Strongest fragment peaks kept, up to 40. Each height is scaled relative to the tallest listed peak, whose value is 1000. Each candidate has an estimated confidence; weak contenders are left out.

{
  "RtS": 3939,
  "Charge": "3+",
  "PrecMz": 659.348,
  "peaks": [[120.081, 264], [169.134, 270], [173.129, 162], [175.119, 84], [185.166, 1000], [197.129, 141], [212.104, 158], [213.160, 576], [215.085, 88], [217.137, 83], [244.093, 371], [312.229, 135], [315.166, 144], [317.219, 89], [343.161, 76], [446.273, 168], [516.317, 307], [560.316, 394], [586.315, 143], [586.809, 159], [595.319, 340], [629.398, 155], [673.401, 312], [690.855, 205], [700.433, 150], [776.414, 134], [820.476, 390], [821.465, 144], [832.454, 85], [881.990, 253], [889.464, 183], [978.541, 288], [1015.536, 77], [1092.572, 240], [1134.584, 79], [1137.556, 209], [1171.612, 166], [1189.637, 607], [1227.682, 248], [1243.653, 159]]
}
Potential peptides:
1) GGEVFTPVPNGTFLNGITR	99%
Modifications: none
Explained intensity: 51%
Neutral mass: 1975.022 Da
Order not shown by the fragments: G1-E3, F5-V8, G11-T12, G16-T18
Annotated peaks: 175.119 [y1 +R], 446.273 [y4 +GIT], 560.316 [y5 +N], 673.401 [y6 +L], 820.476 [y7 +F], 978.541 [y9 +GT], 1092.572 [y10 +N], 1189.637 [y11 +P], 595.319 [y11++], 244.093 [b3 +GGE], 343.161 [b4 +V], 1171.612 [y11-H2O], 586.315 [y11-H2O++], 586.809 [y11-NH3++], 315.166 [a4], 169.134 [PV-CO internal], 197.129 [PV internal], 212.104 [PN internal], 120.081 [imm F]
Apparently also in the isolation window: LVVIGLHDIDEAAIAQAVK (3+), giving 213.160 [b2], 312.229 [b3], 317.219 [y3], 516.317 [y5], 629.398 [y6], 700.433 [y7], 1243.653 [y12]

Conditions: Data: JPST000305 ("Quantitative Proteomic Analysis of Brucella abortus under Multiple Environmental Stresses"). organism=Brucella abortus. Recorded for this sample: strain: 104-M; material: cells. Protease for the digest: trypsin. Instrument | Q Exactive.